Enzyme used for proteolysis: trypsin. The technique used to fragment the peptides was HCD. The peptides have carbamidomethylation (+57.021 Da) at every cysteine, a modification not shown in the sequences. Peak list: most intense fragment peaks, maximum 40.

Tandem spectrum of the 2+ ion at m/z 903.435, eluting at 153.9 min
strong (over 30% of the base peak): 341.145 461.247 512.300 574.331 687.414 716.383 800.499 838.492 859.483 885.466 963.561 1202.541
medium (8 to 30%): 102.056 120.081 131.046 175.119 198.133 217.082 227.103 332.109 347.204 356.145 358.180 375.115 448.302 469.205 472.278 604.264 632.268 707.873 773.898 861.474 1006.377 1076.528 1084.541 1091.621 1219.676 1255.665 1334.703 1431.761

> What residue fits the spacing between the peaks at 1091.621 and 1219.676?
The gap equals 128.055 and corresponds to glutamine (Q), which has a residue mass of 128.059.

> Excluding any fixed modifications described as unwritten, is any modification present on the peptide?
Yes, the peptide bears carbamylation on the N-terminus.

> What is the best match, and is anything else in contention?
* (carb)-SEDPDQQYLILNTAR | secure

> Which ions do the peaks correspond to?
* 102.056 = imm. E
* 131.046 = b(1)+
* 175.119 = y(1)+
* 341.145 = int(PDQ)
* 347.204 = y(3)+
* 375.115 = b(3)+
* 461.247 = y(4)+
* 469.205 = int(PDQQ)
* 574.331 = y(5)+
* 632.268 = int(PDQQY)
* 687.414 = y(6)+
* 707.873 = y(12)-NH3++
* 716.383 = y(12)++
* 773.898 = y(13)++
* 800.499 = y(7)+
* 963.561 = y(8)+
* 1006.377 = b(8)+
* 1091.621 = y(9)+
* 1219.676 = y(10)+
* 1334.703 = y(11)+
* 1431.761 = y(12)+

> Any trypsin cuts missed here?
No missed cleavages.

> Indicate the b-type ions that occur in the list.
b1, b3 and b8.